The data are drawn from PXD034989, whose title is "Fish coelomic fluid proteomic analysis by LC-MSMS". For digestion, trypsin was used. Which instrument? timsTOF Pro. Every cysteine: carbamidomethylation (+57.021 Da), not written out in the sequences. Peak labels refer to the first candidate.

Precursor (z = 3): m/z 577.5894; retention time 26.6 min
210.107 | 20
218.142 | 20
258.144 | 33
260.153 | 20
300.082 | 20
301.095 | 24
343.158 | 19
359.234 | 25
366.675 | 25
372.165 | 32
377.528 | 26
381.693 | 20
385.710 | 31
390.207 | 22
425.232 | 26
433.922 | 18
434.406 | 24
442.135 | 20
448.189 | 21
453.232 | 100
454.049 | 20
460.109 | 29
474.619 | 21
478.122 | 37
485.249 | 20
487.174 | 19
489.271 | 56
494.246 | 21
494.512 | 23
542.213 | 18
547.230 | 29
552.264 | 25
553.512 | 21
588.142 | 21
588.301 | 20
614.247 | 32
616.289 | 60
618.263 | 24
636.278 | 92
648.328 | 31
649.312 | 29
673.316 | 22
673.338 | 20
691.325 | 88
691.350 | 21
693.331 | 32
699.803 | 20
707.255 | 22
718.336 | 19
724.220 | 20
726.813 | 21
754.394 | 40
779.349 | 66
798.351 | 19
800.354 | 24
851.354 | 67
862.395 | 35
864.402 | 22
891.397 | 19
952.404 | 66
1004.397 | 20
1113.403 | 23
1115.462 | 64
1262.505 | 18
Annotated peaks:
* 258.144 = y2-NH3
* 343.158 = internal DVQ
* 372.165 = internal AHY
* 425.232 = a4
* 453.232 = b4
* 478.122 = internal CDSD
* 485.249 = internal IAHY
* 489.271 = y4
* 616.289 = b5
* 673.316 = y6-H2O
* 691.325 = y6
* 779.349 = b6
* 800.354 = y13 2+
* 851.354 = y7
* 862.395 = b7-H2O
* 952.404 = y8
* 1115.462 = y9
What it could be:
#1 MIAHYYTCDSDVQK, 99%
Precursor error: +1.4 ppm
Bonds covered: 7 of 13
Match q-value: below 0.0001
Order taken from the database: I2-H4, D9-S10, D11-K14